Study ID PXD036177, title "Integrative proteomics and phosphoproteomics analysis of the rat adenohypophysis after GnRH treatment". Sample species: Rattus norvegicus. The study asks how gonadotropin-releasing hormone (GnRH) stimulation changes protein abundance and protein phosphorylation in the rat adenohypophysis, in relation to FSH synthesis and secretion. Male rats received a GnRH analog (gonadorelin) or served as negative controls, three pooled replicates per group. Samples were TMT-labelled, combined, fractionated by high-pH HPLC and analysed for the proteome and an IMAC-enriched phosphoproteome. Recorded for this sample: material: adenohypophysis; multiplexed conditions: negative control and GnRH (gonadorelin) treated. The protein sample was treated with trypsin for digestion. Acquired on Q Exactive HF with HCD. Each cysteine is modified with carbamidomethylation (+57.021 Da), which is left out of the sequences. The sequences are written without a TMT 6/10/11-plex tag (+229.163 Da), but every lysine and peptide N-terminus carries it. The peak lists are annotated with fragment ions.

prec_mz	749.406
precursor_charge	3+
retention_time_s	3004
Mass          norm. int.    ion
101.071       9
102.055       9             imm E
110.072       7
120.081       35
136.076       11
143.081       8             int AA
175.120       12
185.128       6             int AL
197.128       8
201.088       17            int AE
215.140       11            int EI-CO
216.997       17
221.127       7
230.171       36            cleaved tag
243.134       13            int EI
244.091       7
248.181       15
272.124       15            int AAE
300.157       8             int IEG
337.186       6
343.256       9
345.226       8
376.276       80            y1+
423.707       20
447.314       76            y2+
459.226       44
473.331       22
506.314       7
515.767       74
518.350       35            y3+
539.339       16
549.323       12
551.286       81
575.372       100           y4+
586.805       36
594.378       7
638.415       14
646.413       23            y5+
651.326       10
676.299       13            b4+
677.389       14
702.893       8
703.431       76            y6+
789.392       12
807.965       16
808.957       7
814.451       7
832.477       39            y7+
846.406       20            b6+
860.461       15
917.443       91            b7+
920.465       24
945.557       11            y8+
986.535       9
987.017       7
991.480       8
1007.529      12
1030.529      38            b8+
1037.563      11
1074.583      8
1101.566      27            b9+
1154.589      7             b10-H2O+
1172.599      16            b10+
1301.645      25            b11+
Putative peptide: DDTDLGALAAEIEGAGAAK
ID confidence: 99%
Modified residues: only the fixed ones
Calculated mass: 2245.1844 Da
Intensity explained: 55%
Bonds covered: 14 of 18
Observed mass: 2245.196 Da
Stretches of unproven order: D1-D4, L5-G6